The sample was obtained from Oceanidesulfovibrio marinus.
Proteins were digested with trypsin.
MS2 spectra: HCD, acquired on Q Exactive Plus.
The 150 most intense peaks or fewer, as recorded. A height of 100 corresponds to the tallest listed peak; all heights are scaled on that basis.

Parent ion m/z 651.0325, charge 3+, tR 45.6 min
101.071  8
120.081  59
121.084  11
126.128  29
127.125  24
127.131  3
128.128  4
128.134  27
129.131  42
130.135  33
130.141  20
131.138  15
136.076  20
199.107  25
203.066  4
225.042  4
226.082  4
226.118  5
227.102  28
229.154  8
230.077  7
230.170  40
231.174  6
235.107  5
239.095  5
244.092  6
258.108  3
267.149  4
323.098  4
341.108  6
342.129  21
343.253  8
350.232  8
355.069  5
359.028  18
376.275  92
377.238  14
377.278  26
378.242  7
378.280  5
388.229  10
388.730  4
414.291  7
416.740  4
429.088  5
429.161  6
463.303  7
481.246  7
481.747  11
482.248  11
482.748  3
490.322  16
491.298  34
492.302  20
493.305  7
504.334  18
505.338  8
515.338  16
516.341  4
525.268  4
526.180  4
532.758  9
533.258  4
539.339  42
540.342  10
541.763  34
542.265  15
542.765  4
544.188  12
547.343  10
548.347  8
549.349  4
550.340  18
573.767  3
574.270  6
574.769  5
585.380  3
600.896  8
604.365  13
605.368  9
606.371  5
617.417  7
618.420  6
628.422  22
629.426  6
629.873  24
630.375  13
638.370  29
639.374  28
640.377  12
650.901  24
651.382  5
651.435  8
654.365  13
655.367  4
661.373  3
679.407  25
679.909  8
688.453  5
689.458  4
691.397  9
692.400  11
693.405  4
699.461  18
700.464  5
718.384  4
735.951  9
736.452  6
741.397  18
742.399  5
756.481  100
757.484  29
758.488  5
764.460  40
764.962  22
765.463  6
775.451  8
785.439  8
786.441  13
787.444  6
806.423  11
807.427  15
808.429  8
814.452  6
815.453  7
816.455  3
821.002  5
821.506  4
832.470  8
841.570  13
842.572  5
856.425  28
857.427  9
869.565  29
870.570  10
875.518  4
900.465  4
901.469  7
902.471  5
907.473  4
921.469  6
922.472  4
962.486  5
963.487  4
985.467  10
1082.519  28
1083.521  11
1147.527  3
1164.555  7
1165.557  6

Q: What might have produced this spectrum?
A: [+229.1629]-LATLAGLPEDSDYK[+229.1629], probability 0.99

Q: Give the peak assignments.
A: 126.128: tag reporter, 127.125: tag reporter, 127.131: tag reporter, 128.128: tag reporter, 128.134: tag reporter, 129.131: tag reporter, 130.135: tag reporter, 130.141: tag reporter, 131.138: tag reporter, 136.076: immonium Y, 230.170: tag ion, 231.174: tag ion 13C, 342.129: internal-PED, 343.253: b1, 376.275: y1, 377.278: y1 13C, 378.280: y1 13C2, 414.291: b2, 429.161: internal-PEDS, 515.338: b3, 516.341: b3 13C, 532.758: y7-H2O++, 533.258: y7-H2O++ 13C, 539.339: y2, 540.342: y2 13C, 541.763: y7++, 542.265: y7++ 13C, 542.765: y7++ 13C2, 544.188: internal-PEDSD, 628.422: b4, 629.426: b4 13C, 654.365: y3, 655.367: y3 13C, 699.461: b5, 700.464: b5 13C, 741.397: y4, 742.399: y4 13C, 756.481: b6, 757.484: b6 13C, 758.488: b6 13C2, 841.570: a7, 842.572: a7 13C, 856.425: y5, 857.427: y5 13C, 869.565: b7, 870.570: b7 13C, 985.467: y6, 1082.519: y7, 1083.521: y7 13C

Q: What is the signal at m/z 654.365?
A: At m/z 654.365: y3, corresponding to the last 3 residues (DYK), charge 1+.